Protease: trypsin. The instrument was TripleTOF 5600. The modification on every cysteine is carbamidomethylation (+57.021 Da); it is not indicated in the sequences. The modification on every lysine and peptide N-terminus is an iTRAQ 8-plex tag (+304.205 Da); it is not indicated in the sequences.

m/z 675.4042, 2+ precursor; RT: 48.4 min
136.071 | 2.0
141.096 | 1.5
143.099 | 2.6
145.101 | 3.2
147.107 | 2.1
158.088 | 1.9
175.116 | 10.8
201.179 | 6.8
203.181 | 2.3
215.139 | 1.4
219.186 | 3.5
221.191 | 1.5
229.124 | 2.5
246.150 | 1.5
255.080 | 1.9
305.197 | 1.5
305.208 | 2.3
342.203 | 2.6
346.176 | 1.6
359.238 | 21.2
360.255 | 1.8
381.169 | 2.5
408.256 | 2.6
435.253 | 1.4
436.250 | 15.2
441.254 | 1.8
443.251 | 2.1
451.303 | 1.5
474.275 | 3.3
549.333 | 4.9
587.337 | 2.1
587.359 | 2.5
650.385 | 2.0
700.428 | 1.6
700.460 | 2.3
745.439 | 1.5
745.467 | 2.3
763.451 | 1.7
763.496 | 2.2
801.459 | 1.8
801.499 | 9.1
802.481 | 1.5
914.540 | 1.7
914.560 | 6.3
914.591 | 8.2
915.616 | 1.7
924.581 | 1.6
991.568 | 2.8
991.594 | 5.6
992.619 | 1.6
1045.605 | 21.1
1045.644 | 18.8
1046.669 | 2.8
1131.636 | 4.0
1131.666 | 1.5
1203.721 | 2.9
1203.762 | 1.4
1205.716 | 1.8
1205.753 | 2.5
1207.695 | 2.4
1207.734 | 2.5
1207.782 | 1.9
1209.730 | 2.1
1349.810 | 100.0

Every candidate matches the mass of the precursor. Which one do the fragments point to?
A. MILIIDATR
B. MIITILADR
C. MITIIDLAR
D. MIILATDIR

C, which is MITIIDLAR. b and y ions with a match: 5 for A, 7 for B, 11 for C and 5 for D.

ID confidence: near certain, 99%
Identified fragments: 1349.810 p, 359.238 y3, 436.250 b1, 175.116 y1, 801.499 y7, 914.560 y8, 549.333 b2, 474.275 y4, 991.568 b6, 408.256 a1, 342.203 y6-NH3++, 229.124 y4-NH3++, 587.359 y5, 745.467 b4-H2O, 305.208 intact tag, 650.385 b3, 158.088 y1-NH3, 763.451 b4, 700.428 y6, 246.150 y2